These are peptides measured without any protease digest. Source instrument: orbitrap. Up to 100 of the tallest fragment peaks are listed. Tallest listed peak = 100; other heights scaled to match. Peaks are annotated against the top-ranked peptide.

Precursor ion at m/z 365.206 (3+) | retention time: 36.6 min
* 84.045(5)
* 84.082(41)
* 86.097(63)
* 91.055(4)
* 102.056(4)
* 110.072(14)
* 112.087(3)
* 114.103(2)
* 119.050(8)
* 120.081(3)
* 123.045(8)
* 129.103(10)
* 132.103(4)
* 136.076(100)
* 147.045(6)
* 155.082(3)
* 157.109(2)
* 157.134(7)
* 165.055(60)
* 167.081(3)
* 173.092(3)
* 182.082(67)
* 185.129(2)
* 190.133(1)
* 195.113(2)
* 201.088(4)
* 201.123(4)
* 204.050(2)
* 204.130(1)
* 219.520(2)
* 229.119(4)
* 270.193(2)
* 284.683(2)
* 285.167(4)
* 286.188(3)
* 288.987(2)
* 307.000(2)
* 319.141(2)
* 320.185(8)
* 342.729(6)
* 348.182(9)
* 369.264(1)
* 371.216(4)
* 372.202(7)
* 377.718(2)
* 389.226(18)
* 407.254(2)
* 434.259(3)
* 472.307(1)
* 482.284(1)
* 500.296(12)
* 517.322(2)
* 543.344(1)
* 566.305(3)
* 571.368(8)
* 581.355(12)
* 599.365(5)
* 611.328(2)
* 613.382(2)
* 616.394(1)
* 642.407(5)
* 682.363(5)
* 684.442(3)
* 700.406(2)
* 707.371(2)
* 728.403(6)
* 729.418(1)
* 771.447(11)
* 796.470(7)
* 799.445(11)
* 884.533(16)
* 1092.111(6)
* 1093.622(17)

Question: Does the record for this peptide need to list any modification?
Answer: No, none.

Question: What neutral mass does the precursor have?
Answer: 1092.596 Da, where the mass equals 3 times (m/z − 1.00728).

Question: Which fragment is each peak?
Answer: [(182.082, "y1+"), (285.167, "b2+"), (372.202, "b3+"), (500.296, "b4+"), (599.365, "b5+"), (728.403, "b6+"), (799.445, "b7+"), (482.284, "b4-H2O+"), (581.355, "b5-H2O+"), (571.368, "a5+"), (771.447, "a7+"), (157.134, "internal AL-CO"), (173.092, "internal EA-CO"), (185.129, "internal AL"), (201.088, "internal EA"), (201.123, "internal VE-CO"), (229.119, "internal VE"), (84.045, "imm. E-H2O"), (84.082, "imm. K-NH3"), (86.097, "imm. L/I"), (102.056, "imm. E"), (112.087, "imm. R-NH3"), (136.076, "imm. Y")]

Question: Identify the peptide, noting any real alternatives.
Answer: RQSKVEALY, 0.99

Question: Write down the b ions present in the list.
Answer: b2, b3, b4, b5, b6 and b7.

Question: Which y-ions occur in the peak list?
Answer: y1.

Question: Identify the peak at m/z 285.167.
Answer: What appears at m/z 285.167 is b2+, namely the first 2 residues (RQ), charge 1+.

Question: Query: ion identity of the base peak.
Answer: m/z 136.076 is labelled imm. Y, which refers to the immonium ion of tyrosine.